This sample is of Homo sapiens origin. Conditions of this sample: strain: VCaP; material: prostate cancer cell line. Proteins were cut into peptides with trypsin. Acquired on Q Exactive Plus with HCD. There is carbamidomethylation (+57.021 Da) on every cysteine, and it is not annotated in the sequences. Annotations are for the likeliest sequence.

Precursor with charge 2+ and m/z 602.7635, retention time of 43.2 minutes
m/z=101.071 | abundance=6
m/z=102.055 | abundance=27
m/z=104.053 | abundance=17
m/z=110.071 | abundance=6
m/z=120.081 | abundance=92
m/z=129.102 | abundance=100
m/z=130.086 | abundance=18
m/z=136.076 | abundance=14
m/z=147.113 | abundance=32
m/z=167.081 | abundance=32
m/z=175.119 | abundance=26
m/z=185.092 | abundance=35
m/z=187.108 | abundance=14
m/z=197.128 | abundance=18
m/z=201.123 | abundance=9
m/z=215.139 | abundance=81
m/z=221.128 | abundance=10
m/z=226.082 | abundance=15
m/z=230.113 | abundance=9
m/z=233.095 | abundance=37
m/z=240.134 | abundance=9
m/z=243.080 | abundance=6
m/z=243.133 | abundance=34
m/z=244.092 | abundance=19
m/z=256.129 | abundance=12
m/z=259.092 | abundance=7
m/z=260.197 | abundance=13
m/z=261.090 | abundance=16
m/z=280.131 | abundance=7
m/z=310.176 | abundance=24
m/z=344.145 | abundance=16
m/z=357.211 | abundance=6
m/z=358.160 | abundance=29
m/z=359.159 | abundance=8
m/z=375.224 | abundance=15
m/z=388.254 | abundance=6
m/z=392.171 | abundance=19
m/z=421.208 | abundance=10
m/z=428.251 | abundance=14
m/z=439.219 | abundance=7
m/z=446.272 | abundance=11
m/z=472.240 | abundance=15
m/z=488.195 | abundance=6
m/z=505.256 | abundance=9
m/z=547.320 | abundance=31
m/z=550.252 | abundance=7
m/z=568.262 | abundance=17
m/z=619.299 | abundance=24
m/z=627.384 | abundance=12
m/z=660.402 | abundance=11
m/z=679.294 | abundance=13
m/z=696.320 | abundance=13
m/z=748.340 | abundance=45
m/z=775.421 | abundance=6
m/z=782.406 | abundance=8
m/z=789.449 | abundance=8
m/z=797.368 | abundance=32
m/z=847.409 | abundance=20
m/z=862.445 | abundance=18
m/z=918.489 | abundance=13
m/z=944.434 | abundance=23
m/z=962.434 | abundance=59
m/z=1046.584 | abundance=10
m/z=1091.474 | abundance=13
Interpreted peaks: 147.113 -> y1 +K; 310.176 -> y2 +Y; 439.219 -> y3 +E; 568.262 -> y4 +E; 696.320 -> y5 +Q; 797.368 -> y6 +T; 944.434 -> y7 +F; 261.090 -> b2 +EM; 129.102 -> y1-H2O; 130.086 -> y1-NH3; 421.208 -> y3-H2O; 550.252 -> y4-H2O; 679.294 -> y5-NH3; 243.080 -> b2-H2O; 102.055 -> a1; 233.095 -> a2; 359.159 -> int TQE; 488.195 -> int TQEE; 101.071 -> Imm-Q; 104.053 -> Imm-M; 120.081 -> Imm-F; 136.076 -> Imm-Y
Best hit: EMFTQEEYK (confidence 99%)
Mods: none; Elemental formula: C53H77N11O19S; Monoisotopic mass: 1203.5118 Da; Mass error: +0.5 ppm; Bond coverage: 7 of 8; Species: Homo sapiens